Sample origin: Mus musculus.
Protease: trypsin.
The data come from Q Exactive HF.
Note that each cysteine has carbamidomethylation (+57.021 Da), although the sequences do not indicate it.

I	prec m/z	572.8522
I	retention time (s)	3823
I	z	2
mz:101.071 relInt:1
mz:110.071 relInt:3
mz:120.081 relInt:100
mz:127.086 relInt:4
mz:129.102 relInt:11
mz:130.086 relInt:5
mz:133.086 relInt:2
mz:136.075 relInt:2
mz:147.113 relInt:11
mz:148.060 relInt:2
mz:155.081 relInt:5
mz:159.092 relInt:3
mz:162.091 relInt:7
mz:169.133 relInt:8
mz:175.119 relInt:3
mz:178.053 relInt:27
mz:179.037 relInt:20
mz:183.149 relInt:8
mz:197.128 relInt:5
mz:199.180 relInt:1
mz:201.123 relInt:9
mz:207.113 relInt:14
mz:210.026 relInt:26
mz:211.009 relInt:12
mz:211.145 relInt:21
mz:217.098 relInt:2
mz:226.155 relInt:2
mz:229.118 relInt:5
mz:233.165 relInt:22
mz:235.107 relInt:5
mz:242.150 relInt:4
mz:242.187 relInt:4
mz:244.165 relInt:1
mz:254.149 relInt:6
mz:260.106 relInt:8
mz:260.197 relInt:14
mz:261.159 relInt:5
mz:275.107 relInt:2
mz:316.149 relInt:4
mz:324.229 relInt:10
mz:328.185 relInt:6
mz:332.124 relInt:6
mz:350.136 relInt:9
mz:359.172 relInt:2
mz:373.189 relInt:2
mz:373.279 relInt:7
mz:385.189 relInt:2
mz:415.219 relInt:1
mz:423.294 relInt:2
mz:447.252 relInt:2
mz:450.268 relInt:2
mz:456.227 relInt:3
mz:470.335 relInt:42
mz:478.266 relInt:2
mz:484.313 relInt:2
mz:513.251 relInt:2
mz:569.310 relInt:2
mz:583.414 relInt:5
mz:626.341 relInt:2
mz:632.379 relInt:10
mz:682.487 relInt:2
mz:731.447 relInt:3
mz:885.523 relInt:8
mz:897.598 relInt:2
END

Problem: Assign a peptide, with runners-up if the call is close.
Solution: FSDIVIPLIK (near certain)

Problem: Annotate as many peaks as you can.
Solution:
ion	m/z
y1	147.113
y2	260.197
y3	373.279
y4	470.335
y5	583.414
y6	682.487
b2	235.107
b3	350.136
b8	885.523
y1-H2O	129.102
y1-NH3	130.086
y2-H2O	242.187
b2-H2O	217.098
b3-H2O	332.124
a2	207.113
int IP-CO	183.149
int DI-CO	201.123
int IP	211.145
int DI	229.118
int SDI	316.149
int IPL	324.229
int DIV	328.185
int SDIV	415.219
int IVIP	423.294
Imm-F	120.081

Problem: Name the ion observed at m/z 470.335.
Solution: The ion y4 gives the peak at m/z 470.335; it corresponds to the last 4 residues (PLIK), charge 1+.

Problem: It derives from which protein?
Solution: Proteasome adapter and scaffold protein ECM29 (Ecpas, Q6PDI5), residues 1649 to 1658.

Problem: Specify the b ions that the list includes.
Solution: b2, b3 and b8.

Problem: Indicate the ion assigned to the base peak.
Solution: The signal at m/z 120.081 is annotated Imm-F: the immonium ion of phenylalanine.